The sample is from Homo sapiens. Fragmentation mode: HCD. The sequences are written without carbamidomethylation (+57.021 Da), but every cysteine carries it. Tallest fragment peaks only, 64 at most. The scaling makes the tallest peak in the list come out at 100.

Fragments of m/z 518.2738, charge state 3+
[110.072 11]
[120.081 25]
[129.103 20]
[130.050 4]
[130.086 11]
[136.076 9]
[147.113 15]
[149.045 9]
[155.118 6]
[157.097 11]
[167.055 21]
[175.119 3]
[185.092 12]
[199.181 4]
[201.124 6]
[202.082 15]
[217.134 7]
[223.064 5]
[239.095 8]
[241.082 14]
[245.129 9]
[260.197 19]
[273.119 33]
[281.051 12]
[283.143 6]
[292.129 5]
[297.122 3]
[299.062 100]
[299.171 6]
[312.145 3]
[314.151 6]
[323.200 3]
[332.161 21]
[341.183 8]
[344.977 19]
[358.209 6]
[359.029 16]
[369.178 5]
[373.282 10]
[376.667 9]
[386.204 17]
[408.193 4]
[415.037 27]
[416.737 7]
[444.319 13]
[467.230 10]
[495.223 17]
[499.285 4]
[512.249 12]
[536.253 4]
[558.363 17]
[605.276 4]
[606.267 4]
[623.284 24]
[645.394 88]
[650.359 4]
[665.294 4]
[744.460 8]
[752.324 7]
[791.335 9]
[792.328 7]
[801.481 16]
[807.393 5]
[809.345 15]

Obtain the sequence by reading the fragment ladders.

With m/z 518.2738 and charge 3+, the precursor has a neutral mass of 1551.800 Da.

y series from the C-terminal end, starting value H2O + H+ (19.018):
y1 147.113: +128.095 = K
y2 260.197: +113.084 = L/I
y3 373.282: +113.085 = L/I
y4 444.319: +71.037 = A
y5 558.363: +114.044 = N
y6 645.394: +87.031 = S
y7 744.460: +99.066 = V
y8 801.481: +57.021 = G
What remains between the final y ion and the whole peptide (MH+)? 751.33 = residues not identified by this step

b series, read from the N-terminus, starting from a proton (1.007):
b2 185.092: +184.085 = possibly P + S
b3 332.161: +147.069 = F
b4 495.223: +163.062 = Y
b5 623.284: +128.061 = Q
b6 752.324: +129.040 = E
b7 809.345: +57.021 = G

So far the sequence reads [gap 184.085]FYQEGVSNALLK, with masses in place of the unread parts. Each L may be isoleucine.

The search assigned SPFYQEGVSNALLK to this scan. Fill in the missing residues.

184.085: SP, 184.085 by calculation
Peptide mass: 1551.793 Da (calculated).

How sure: almost certain
Annotated peaks: 147.113 [y(1)], 260.197 [y(2)], 373.282 [y(3)], 444.319 [y(4)], 558.363 [y(5)], 645.394 [y(6)], 323.200 [y(6)(2+)], 744.460 [y(7)], 801.481 [y(8)], 185.092 [b(2)], 332.161 [b(3)], 495.223 [b(4)], 623.284 [b(5)], 752.324 [b(6)], 809.345 [b(7)], 129.103 [y(1)-H2O], 130.086 [y(1)-NH3], 314.151 [b(3)-H2O], 605.276 [b(5)-H2O], 791.335 [b(7)-H2O], 792.328 [b(7)-NH3], 157.097 [a(2)], 467.230 [a(4)], 202.082 [int SN], 217.134 [int PF-CO], 245.129 [int PF], 273.119 [int SNA], 292.129 [int YQ], 299.171 [int NAL], 386.204 [int SNAL], 408.193 [int PFY], 536.253 [int PFYQ], 665.294 [int PFYQE], 120.081 [Imm-F], 136.076 [Imm-Y]